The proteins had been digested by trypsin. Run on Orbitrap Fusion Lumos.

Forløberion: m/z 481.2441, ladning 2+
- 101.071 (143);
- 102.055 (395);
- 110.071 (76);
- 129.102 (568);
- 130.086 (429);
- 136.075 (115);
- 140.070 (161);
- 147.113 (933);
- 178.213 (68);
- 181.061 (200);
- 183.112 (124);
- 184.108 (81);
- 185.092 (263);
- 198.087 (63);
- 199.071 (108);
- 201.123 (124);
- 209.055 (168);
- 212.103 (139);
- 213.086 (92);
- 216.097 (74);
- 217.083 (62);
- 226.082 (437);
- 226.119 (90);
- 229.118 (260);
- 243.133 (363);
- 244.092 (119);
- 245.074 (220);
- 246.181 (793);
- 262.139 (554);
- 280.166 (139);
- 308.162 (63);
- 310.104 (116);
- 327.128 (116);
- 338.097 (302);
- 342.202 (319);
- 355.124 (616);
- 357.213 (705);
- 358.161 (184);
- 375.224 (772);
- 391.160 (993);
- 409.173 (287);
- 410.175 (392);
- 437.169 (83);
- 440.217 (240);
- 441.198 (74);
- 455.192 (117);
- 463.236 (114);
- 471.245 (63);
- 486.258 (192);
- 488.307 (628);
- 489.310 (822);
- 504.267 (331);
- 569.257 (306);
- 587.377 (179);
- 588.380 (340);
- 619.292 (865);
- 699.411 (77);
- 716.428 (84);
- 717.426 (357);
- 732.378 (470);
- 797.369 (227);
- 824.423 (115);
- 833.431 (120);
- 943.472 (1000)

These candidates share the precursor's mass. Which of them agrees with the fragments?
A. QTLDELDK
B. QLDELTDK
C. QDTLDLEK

The answer is A.

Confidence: 0.99
Interpreted peaks:
147.113  y1
262.139  y2
375.224  y3
504.267  y4
619.292  y5
732.378  y6
833.431  y7
129.102  y1-H2O
130.086  y1-NH3
357.213  y3-H2O
486.258  y4-H2O
212.103  b2-H2O
213.086  b2-NH3
440.217  b4-H2O
441.198  b4-NH3
569.257  b5-H2O
797.369  b7-H2O
101.071  a1
358.161  int LDE
471.245  int LDEL
102.055  imm E